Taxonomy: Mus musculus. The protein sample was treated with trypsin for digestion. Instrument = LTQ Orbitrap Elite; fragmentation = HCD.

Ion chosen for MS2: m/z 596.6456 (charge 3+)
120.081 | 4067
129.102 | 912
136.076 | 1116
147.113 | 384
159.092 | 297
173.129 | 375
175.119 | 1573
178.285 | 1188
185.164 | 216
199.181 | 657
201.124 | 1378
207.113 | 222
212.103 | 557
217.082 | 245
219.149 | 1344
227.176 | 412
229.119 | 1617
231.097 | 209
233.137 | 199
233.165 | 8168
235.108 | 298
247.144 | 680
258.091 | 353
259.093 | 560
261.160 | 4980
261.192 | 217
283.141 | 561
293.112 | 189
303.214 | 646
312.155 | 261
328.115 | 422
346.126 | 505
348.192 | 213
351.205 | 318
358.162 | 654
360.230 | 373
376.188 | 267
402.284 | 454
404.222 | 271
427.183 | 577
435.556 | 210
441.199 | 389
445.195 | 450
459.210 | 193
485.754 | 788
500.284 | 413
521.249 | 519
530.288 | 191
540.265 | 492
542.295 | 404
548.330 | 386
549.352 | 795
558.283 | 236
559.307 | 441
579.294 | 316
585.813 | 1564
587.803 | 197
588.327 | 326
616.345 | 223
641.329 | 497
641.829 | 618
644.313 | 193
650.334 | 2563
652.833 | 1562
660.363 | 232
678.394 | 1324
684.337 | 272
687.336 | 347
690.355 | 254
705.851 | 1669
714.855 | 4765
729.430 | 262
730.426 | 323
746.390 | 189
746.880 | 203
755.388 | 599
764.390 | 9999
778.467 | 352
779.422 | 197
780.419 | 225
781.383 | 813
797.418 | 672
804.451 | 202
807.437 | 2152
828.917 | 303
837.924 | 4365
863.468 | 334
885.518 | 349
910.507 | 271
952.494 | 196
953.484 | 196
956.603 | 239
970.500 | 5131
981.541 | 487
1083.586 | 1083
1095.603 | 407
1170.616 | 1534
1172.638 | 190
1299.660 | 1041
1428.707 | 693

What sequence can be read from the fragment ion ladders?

Precursor m/z 596.6456, charge 3+, neutral mass 1786.915 Da.

y series, read from the C-terminus, beginning at water plus a proton (19.018):
y1 175.119: +156.101 = R
y2 303.214: +128.095 = K
y3 402.284: +99.070 = V
y4 549.352: +147.068 = F
y5 678.394: +129.042 = E
y6 807.437: +129.043 = E
y7 970.500: +163.063 = Y
y8 1083.586: +113.086 = L/I
y9 1170.616: +87.030 = S
y10 1299.660: +129.044 = E
y11 1428.707: +129.047 = E
What remains between the final y ion and the whole peptide (MH+)? 359.22 = an unassigned stretch

b ladder, read from the N-terminal end, beginning with a proton (1.007):
b2 261.160: +260.153 = possibly F + L/I (order not shown)
b3 360.230: +99.070 = V

Together the steps give [gap 260.153]VEESLYEEFVKR, with each open stretch written as its mass. I and L are not distinguished.

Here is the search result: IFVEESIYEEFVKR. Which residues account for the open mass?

- IF: calculated 260.152, observed 260.153
Its calculated mass is 1786.914 Da, and the precursor gives 1786.915.

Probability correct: 0.99
Peaks accounted for: y1 (175.119); y2 (303.214); y3 (402.284); y4 (549.352); y5 (678.394); y6 (807.437); y6^2 (404.222); y7 (970.500); y7^2 (485.754); y8 (1083.586); y8^2 (542.295); y9 (1170.616); y9^2 (585.813); y10 (1299.660); y10^2 (650.334); y11 (1428.707); y11^2 (714.855); y12^2 (764.390); y13^2 (837.924); b2 (261.160); b3 (360.230); y7-H2O (952.494); y10-H2O^2 (641.329); y11-H2O^2 (705.851); y12-H2O^2 (755.388); y13-H2O^2 (828.917); b6-H2O (687.336); a2 (233.165); SI-CO internal (173.129); SI internal (201.124); ES internal (217.082); FV-CO internal (219.149); VE internal (229.119); EE-CO internal (231.097); FV internal (247.144); EE internal (259.093); YE internal (293.112); EES-H2O internal (328.115); EES internal (346.126); VEE internal (358.162); FVE internal (376.188); VEES internal (445.195); EESI internal (459.210); imm F (120.081); imm Y (136.076); y10-H2O^2 13C (641.829)